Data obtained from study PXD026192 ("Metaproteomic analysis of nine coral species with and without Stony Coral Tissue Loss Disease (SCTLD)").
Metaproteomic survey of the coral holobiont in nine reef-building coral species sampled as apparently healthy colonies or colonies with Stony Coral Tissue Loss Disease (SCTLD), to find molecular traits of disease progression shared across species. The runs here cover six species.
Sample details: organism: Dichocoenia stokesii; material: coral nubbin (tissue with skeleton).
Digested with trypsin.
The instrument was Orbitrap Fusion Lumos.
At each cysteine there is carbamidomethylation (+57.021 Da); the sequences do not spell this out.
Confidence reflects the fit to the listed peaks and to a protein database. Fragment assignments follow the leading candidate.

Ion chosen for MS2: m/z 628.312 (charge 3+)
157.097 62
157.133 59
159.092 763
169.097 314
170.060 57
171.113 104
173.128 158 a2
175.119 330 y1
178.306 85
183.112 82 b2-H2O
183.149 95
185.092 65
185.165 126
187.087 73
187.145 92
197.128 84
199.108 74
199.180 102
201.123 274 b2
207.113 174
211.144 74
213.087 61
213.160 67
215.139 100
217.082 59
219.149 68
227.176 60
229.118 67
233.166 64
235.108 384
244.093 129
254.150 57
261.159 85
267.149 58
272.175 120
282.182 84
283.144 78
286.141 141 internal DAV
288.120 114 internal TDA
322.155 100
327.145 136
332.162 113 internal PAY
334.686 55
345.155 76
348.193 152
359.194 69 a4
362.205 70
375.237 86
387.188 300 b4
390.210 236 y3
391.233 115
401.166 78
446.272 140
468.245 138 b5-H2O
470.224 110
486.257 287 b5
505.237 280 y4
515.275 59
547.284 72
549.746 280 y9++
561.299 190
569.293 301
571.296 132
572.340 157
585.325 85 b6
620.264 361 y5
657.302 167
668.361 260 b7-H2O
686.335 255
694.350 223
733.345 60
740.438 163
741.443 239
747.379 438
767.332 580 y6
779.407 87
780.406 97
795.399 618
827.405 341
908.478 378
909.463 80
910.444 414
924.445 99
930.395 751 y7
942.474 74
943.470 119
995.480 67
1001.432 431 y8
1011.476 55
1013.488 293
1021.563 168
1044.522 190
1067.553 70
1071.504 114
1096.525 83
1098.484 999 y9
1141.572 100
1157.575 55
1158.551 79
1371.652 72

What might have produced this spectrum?
VTDAVVTVPAYFN[Deamidated]DSQR
Probability correct: 0.99